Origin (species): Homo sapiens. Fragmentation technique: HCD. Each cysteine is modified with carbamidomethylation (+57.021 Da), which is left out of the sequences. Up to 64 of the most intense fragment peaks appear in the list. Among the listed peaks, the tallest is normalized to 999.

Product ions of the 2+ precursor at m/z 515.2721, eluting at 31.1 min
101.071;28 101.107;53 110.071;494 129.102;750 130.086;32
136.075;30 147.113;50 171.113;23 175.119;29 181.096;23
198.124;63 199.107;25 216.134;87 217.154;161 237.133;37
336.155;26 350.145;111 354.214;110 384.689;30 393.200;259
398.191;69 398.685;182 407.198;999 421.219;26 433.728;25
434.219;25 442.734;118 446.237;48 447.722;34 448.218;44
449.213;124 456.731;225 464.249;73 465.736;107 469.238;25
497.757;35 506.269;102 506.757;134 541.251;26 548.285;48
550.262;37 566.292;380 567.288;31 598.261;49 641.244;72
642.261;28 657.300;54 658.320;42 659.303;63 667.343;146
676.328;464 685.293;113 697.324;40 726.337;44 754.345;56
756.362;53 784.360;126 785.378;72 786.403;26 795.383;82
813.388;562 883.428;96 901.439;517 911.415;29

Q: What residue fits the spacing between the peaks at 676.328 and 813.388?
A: Spacing 137.060 -> histidine (H), residue mass 137.059.

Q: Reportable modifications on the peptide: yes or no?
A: None.

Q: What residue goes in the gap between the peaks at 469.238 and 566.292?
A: Observed 97.054, residue mass 97.053, matched to proline (P).

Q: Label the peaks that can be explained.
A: 101.107 a1, 110.071 imm H, 198.124 b2-H2O, 199.107 b2-NH3, 216.134 b2, 217.154 y2, 237.133 HV internal, 336.155 SFT internal, 350.145 PDH internal, 354.214 y3, 398.191 b7-H2O++, 398.685 b7-NH3++, 407.198 b7++, 446.237 b4-H2O, 447.722 b8-H2O++, 448.218 b8-NH3++, 449.213 PDHV internal, 456.731 b8++, 464.249 b4, 469.238 y4, 506.269 p-H2O++, 506.757 p-NH3++, 548.285 y5-H2O, 566.292 y5, 658.320 b6-H2O, 659.303 b6-NH3, 667.343 y6, 676.328 b6, 795.383 b7-H2O, 813.388 b7, 883.428 y8-H2O, 901.439 y8

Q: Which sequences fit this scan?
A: KSFTPDHVV - secure

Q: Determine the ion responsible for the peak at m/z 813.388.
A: m/z 813.388 represents b7, namely the first 7 residues (KSFTPDH), charge 1+.